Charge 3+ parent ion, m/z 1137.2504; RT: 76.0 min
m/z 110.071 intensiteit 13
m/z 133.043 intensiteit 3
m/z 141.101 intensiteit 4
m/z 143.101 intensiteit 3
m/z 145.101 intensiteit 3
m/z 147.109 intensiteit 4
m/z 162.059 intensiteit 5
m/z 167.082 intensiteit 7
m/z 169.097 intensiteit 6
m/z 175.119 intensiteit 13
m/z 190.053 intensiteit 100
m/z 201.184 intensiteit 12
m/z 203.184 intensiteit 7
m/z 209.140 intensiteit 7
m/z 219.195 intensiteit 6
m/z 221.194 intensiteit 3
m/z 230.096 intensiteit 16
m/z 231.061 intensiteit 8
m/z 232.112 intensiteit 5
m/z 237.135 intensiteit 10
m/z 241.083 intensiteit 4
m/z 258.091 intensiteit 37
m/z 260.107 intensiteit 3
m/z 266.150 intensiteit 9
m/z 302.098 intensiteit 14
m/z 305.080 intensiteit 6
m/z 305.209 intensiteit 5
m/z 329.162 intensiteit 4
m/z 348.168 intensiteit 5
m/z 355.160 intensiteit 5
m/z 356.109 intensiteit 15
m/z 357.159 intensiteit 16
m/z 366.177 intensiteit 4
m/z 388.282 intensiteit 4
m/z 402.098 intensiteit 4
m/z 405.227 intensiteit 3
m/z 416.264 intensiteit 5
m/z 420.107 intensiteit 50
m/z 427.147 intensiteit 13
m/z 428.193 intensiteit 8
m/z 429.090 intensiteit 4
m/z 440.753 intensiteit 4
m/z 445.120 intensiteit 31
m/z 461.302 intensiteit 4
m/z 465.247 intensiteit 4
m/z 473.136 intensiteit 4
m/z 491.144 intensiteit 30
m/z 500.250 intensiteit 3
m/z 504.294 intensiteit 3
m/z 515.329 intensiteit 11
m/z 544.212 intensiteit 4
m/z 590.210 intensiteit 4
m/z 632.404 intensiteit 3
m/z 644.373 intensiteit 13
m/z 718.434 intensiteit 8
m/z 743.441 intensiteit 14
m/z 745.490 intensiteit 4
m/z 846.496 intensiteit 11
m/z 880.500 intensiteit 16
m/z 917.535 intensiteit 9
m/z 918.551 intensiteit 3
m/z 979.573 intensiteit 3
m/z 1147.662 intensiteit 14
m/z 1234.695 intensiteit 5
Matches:
- (+42.01)-M(+15.99)DDAVGDLK(+304.21)QALPC(+57.02)VAESPAVHVEVLQR (prob. 0.99)
PTMs: acetylation on the N-terminus, oxidation on M1, an iTRAQ 8-plex tag on K9 and carbamidomethylation on C14; Chemical formula: C139[13C]7H241N40[15N]O48S2; Monoisotopic mass: 3408.7324 Da; Mass error: -0.9 ppm; Share of listed intensity explained: 79%; Backbone bonds with an ion: 14 of 27; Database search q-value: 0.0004; Protein match: Pachytene checkpoint protein 2 homolog (Trip13, Q5XHZ9); Protein positions: 1-28; Precursor neutral mass: 3408.729 Da
Peak assignments:
* 110.071 = H immonium
* 133.043 = C(cam) immonium
* 141.101 = internal PA-CO
* 162.059 = a1
* 169.097 = internal PA
* 175.119 = y1
* 190.053 = b1
* 209.140 = internal VH-CO
* 230.096 = internal PC(+57.02)-CO
* 231.061 = internal DD
* 232.112 = internal C(+57.02)V-CO
* 237.135 = internal VH
* 241.083 = b2-CH4SO
* 258.091 = internal PC(+57.02)
* 260.107 = internal C(+57.02)V
* 302.098 = internal DDA
* 305.080 = b2
* 305.209 = cleaved tag
* 348.168 = internal HVE-H2O
* 356.109 = b3-CH4SO
* 357.159 = internal PC(+57.02)V
* 366.177 = internal HVE
* 402.098 = b3-H2O
* 405.227 = internal PAVH
* 416.264 = y3
* 420.107 = b3
* 427.147 = b4-CH4SO
* 428.193 = internal PC(+57.02)VA
* 440.753 = y7^2
* 465.247 = internal VHVE
* 473.136 = b4-H2O
* 491.144 = b4
* 504.294 = internal PAVHV
* 515.329 = y4
* 590.210 = b5
* 632.404 = internal K(+304.21)QA
* 644.373 = y5
* 718.434 = internal GDLK(+304.21)
* 743.441 = y6
* 745.490 = internal LK(+304.21)QA
* 880.500 = y7
* 979.573 = y8
* 1147.662 = y10
* 1234.695 = y11

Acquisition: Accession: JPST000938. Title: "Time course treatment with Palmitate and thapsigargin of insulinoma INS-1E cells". Source species: Rattus rattus. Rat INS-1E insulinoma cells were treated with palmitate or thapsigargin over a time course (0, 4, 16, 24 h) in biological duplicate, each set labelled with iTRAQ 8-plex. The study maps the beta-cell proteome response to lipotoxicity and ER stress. Sample conditions: material: INS-1E insulinoma cells; strain: INS-1E. Cleavage enzyme: trypsin. Spectra were recorded on LTQ Orbitrap Velos using HCD fragmentation.